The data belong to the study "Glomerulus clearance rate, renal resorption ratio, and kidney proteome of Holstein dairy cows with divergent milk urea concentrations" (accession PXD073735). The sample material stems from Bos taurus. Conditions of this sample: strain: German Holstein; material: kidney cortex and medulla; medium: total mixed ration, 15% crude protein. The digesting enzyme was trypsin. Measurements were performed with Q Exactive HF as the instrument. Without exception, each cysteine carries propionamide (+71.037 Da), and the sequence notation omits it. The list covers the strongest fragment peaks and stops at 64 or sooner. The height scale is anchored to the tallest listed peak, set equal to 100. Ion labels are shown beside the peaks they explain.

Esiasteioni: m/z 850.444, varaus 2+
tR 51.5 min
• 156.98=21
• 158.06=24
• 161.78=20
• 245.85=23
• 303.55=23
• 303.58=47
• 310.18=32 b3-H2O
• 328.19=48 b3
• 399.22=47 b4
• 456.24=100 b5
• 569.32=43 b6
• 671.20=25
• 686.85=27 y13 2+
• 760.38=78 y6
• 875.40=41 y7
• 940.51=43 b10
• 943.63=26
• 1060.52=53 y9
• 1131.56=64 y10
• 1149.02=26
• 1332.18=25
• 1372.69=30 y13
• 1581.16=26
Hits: {"[+27.9949]-VTVAGLAGKDPVQCSR": "tentative, 40%", "another sequence or form": "tentative, 60%"}